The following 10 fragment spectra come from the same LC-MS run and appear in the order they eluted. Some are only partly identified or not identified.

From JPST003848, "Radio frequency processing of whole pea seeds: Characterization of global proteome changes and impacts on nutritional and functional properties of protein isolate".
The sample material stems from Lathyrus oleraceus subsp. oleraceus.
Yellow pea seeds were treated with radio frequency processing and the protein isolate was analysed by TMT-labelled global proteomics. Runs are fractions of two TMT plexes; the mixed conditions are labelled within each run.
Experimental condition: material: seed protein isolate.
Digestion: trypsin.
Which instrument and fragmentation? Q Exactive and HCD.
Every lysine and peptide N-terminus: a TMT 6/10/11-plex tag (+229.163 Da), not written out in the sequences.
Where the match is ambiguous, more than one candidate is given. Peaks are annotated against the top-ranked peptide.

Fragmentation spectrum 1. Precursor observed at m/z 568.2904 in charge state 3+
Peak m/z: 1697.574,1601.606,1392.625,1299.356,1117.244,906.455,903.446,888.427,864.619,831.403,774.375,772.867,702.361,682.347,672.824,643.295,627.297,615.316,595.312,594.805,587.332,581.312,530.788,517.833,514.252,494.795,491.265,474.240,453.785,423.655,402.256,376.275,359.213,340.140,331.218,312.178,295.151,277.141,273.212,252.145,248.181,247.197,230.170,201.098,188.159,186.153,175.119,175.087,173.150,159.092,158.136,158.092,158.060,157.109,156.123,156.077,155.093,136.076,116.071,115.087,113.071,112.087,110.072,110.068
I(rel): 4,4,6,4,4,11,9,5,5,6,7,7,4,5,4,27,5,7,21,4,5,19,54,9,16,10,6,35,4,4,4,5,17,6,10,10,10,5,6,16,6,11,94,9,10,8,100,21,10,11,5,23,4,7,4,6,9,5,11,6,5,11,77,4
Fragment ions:
ion	m/z
immonium H	110.072
immonium R-NH3	112.087
y1-H2O	157.109
y1-NH3	158.092
immonium W	159.092
y1	175.119
cleaved tag	230.170
y2-NH3	295.151
y2	312.178
a1	331.218
internal-W[Oxidation]H	340.140
b1	359.213
b2	474.240
y3	514.252
b5 2+	530.788
internal-DKN	587.332
b6 2+	595.312
y7 2+	615.316
y4	643.295
y8 2+	672.824
internal-DKND	702.361
Putative IDs: {"EDKNDEW[Oxidation]HR": "fair, 75%"}

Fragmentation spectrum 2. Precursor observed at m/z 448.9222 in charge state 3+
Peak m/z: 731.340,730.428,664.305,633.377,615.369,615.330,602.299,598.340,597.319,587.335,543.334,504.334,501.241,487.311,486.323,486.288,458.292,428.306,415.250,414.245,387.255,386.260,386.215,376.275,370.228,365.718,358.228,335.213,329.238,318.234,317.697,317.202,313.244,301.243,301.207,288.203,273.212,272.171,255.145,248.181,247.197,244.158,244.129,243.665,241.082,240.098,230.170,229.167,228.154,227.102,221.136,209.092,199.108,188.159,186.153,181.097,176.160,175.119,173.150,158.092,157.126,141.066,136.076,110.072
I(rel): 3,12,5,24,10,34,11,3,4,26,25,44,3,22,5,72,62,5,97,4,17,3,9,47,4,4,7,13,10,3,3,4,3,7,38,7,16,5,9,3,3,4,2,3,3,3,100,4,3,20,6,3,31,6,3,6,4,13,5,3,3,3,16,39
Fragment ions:
ion	m/z
internal-EP-CO	199.108
internal-EP-H2O	209.092
internal-EP	227.102
cleaved tag	230.170
y2-NH3 2+	244.158
a1	273.212
b1	301.207
y4 2+	365.718
y1	376.275
a2	387.255
b2	415.250
a3	458.292
b3	486.288
y2-H2O	486.323
y2-NH3	487.311
y2	504.334
a4	587.335
b4-H2O	597.319
b4	615.330
y3-H2O	615.369
y3	633.377
y4	730.428
Putative IDs: {"ANAEPEQK": "firm, 99%"}
Intensity explained: 71%

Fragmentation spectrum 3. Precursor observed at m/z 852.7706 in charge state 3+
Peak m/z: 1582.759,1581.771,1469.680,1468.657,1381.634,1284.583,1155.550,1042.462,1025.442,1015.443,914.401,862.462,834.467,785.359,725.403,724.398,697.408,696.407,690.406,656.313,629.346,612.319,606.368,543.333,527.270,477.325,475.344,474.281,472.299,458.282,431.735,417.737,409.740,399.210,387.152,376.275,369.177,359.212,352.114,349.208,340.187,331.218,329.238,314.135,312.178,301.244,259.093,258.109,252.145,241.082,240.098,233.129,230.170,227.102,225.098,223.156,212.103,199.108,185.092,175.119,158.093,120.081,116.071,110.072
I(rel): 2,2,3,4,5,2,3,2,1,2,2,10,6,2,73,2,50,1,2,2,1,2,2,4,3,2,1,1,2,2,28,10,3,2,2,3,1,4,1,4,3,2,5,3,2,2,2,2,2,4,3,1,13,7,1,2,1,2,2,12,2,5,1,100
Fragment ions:
ion	m/z
immonium H	110.072
y1-NH3	158.093
y1	175.119
internal-SP	185.092
internal-PE-CO	199.108
internal-SH	225.098
internal-PE	227.102
cleaved tag	230.170
internal-QE-H2O	240.098
internal-EE-H2O	241.082
internal-QE	258.109
internal-EE	259.093
a1	301.244
y2	312.178
internal-SPE	314.135
b1	329.238
internal-PEL	340.187
internal-QEE	387.152
y3	399.210
b6 2+	431.735
b2	458.282
y4	527.270
b4	612.319
y5	656.313
a5	697.408
b5	725.403
y6	785.359
a6	834.467
b6	862.462
y7	914.401
y8-NH3	1025.442
y8	1042.462
y9	1155.550
y10	1284.583
y11	1381.634
y12	1468.657
y13	1581.771
Putative IDs: {"VED[Dehydrated]GLHIISPELQEEEQSHR": "good, 85%"}
Intensity explained: 84%

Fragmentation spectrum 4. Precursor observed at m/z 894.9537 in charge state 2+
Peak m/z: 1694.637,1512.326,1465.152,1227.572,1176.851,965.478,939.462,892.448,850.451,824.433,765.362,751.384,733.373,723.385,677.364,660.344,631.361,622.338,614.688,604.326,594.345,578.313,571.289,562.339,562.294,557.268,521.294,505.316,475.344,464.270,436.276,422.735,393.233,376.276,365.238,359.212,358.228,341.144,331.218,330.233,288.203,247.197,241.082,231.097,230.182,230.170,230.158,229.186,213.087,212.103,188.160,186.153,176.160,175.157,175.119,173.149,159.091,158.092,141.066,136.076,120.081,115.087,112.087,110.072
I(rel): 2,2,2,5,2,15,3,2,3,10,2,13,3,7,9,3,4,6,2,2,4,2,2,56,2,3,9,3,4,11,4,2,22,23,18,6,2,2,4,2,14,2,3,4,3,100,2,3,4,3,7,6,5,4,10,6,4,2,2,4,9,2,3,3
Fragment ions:
ion	m/z
immonium F	120.081
immonium Y	136.076
internal-TE-H2O	213.087
cleaved tag	230.170
internal-TE	231.097
a1	365.238
y1	376.276
b1	393.233
a2	436.276
b2	464.270
y2	505.316
b3	521.294
y3	562.339
a4	594.345
b4-H2O	604.326
b4	622.338
y4-NH3	660.344
y4	677.364
a5	723.385
b5-H2O	733.373
b5	751.384
y5	824.433
b6	850.451
y6	939.462
b7	965.478
b9	1227.572
Putative IDs: {"YAGTEVDFN[Deamidated]GEK": "firm, 99%"}
Intensity explained: 73%

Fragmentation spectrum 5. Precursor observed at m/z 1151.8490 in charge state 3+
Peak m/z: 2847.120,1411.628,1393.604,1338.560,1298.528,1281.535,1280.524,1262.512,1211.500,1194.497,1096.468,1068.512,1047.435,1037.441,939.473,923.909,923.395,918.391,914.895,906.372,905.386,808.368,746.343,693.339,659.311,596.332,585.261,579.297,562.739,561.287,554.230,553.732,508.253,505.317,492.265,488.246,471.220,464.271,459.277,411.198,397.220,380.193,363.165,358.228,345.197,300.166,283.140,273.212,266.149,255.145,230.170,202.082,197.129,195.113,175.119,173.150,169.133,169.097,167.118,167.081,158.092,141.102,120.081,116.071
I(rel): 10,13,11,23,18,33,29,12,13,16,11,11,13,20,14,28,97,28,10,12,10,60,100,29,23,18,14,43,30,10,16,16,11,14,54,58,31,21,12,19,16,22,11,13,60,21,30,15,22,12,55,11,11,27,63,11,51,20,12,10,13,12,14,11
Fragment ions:
ion	m/z
immonium F	120.081
internal-PA-CO	141.102
y1-NH3	158.092
internal-PP-CO	167.118
internal-PA	169.097
internal-PV-CO	169.133
y1	175.119
internal-PP	195.113
internal-PV	197.129
internal-SN	202.082
cleaved tag	230.170
internal-PPA	266.149
internal-PAN	283.140
b1	345.197
internal-PPAN	380.193
internal-PANQ	411.198
a2	464.271
y4-NH3	471.220
y4	488.246
b2	492.265
internal-PPANQ	508.253
b3-H2O	561.287
b3	579.297
y5-NH3	585.261
y6	659.311
b4	693.339
y7	746.343
b5	808.368
b6-H2O	905.386
b6-NH3	906.372
y18-NH3 2+	914.895
y9	918.391
b6	923.395
b7	1037.441
y10	1047.435
y11	1194.497
b9	1211.500
b10-H2O	1280.524
y12	1281.535
b10	1298.528
y13	1338.560
b11-H2O	1393.604
b11	1411.628
Putative IDs: {"DFSNDDNSSSLPVPPANQGSFEGDSGNPSER as its M+1 isotope": "fair, 70%", "DFSNDDNSSSLPVPPAN[Deamidated]QGSFEGDSGNPSER": "speculative, 20%", "DFSNDDNSSSLPVPPANQ[Deamidated]GSFEGDSGNPSER": "speculative, 5%"}

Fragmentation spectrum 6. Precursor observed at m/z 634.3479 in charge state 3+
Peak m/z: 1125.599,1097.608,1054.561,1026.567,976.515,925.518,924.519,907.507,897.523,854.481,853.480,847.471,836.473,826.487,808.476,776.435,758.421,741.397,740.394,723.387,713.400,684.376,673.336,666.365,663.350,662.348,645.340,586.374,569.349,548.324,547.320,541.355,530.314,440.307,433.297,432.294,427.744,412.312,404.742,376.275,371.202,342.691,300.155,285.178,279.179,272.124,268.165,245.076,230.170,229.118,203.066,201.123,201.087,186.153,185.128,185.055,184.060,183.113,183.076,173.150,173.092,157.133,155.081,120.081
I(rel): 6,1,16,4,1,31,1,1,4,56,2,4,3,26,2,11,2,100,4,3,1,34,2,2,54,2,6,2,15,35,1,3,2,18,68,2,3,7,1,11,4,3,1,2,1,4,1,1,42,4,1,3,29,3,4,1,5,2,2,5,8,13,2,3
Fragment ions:
ion	m/z
internal-LA-CO	157.133
internal-AE-CO	173.092
internal-AE-H2O	183.076
internal-LA	185.128
internal-AE	201.087
internal-ID-CO	201.123
internal-ID	229.118
cleaved tag	230.170
internal-ED	245.076
internal-AEA	272.124
internal-AID	300.155
y1	376.275
a2	412.312
y2	433.297
b2	440.307
y3-H2O	530.314
a3	541.355
y3	548.324
b3	569.349
y4-H2O	645.340
y4	663.350
b4-H2O	666.365
b4	684.376
a5	713.400
b5-H2O	723.387
b5	741.397
y5-H2O	758.421
y5	776.435
a6	826.487
b6-H2O	836.473
y6	847.471
b6	854.481
a7	897.523
b7-H2O	907.507
b7	925.518
y7	976.515
a8	1026.567
b8	1054.561
a9	1097.608
b9	1125.599
Putative IDs: {"PLEDGLAEAIDDGK": "firm, 99%"}
Intensity explained: 92%

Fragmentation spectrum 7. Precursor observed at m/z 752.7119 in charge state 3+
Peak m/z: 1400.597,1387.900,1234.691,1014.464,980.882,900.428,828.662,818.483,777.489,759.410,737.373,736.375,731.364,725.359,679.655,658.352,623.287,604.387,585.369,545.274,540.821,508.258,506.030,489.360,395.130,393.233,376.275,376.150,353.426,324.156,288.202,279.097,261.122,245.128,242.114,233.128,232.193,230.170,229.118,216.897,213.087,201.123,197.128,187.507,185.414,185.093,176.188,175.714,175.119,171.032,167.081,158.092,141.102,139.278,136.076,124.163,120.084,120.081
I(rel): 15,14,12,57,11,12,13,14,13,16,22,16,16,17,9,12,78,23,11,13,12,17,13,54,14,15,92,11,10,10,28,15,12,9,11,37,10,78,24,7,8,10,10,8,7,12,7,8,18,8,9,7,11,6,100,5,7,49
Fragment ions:
ion	m/z
immonium Y	136.076
internal-DP-CO	185.093
internal-DL-CO	201.123
internal-DP	213.087
internal-DL	229.118
cleaved tag	230.170
internal-PY-CO	233.128
internal-PY	261.122
internal-YD	279.097
internal-YDP	376.150
y1	376.275
b1	393.233
y2	489.360
b2	508.258
y3	604.387
b3	623.287
b4	736.375
b4 isotope	737.373
y5	818.483
b6	1014.464
Putative IDs: {"YDDLYDPYYDVDIK as its M+1 isotope": "firm, 99%"}
Intensity explained: 60%

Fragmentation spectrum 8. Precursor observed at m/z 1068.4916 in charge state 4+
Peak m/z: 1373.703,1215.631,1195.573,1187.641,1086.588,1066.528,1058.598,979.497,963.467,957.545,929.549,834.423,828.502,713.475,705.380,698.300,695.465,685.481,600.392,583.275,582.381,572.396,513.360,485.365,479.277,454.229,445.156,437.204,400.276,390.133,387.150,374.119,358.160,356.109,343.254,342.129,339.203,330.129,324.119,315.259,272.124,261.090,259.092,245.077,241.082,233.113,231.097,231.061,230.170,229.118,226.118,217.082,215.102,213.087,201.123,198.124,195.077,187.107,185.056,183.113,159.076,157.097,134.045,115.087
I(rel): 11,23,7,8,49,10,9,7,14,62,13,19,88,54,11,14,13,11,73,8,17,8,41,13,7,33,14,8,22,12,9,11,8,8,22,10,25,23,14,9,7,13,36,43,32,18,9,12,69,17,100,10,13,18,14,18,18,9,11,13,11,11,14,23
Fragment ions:
ion	m/z
y1	134.045
internal-GV	157.097
internal-TG	159.076
internal-LS-H2O	183.113
internal-PQ-CO	198.124
internal-LS	201.123
internal-ET-H2O	213.087
y2-H2O	215.102
internal-ES	217.082
internal-PQ	226.118
internal-ID	229.118
cleaved tag	230.170
internal-DD	231.061
internal-ET	231.097
y2	233.113
internal-EE-H2O	241.082
internal-DE	245.077
internal-EE	259.092
internal-ME	261.090
internal-GVD	272.124
a1	315.259
internal-VDD	330.129
internal-PQL	339.203
b1	343.254
internal-DEE-H2O	356.109
internal-IDE	358.160
internal-DEE	374.119
internal-GVDD	387.150
internal-MEE	390.133
b2	400.276
internal-DDVD	445.156
internal-PQLD	454.229
a3	485.365
b3	513.360
a4	572.396
b4-H2O	582.381
internal-PQLDE	583.275
b4	600.392
a5	685.481
b5-H2O	695.465
internal-PQLDED	698.300
internal-ESKM	705.380
b5	713.475
b6	828.502
a7	929.549
b7	957.545
y6	979.497
a8	1058.598
y7	1066.528
b8	1086.588
a9	1187.641
y8	1195.573
b9	1215.631
b11	1373.703
Putative IDs: {"LGLSIDEEETGVDDVDMPQLDEDEAEESKMEEVD as its M+2 isotope": "good, 90%"}
Intensity explained: 90%

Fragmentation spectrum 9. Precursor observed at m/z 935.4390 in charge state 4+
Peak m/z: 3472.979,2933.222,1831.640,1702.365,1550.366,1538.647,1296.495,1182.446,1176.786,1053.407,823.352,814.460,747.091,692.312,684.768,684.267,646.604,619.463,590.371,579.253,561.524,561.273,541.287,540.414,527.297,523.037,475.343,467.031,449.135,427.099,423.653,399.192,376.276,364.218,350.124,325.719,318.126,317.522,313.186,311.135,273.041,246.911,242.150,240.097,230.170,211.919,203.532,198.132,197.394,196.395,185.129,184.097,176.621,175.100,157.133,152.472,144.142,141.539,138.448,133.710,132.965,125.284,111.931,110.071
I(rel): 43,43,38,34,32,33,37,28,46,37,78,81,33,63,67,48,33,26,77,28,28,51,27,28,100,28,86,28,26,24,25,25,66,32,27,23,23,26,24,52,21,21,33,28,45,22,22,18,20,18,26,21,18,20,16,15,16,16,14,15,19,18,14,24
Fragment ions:
ion	m/z
immonium H	110.071
cleaved tag	230.170
internal-QAL	313.186
y4 2+	364.218
y1	376.276
internal-SMDD	449.135
y2	475.343
y8 2+	527.297
b3	561.273
internal-PAASHD	579.253
y3	590.371
b4	692.312
y5	814.460
b5	823.352
b7	1053.407
b8	1182.446
b9	1296.495
Putative IDs: {"TDDMMDDENALLQQALAMSMDDPAASHDVK as its M+2 isotope": "good, 90%"}
Intensity explained: 41%

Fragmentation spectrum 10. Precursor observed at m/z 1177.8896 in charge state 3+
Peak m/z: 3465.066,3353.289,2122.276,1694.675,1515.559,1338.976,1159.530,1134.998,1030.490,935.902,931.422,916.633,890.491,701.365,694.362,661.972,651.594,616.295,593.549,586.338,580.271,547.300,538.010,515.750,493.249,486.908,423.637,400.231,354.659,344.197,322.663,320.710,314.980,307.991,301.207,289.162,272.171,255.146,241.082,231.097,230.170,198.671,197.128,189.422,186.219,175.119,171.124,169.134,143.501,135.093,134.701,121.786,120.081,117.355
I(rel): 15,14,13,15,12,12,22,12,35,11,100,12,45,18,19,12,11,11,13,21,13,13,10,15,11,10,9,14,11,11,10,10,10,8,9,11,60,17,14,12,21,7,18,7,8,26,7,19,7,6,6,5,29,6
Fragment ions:
ion	m/z
immonium F	120.081
internal-PV-CO	169.134
y1	175.119
internal-PV	197.128
cleaved tag	230.170
internal-ET	231.097
y2-NH3	255.146
y2	272.171
b1	301.207
internal-PVF	344.197
y3	400.231
y4	547.300
b4	586.338
y5	694.362
b5	701.365
y7	890.491
b7	931.422
b8	1030.490
b9	1159.530
Putative IDs: {"AIGDDDDVEASSATLMETEEGFQPVFFQPR as its M+1 isotope": "good, 90%"}
Intensity explained: 58%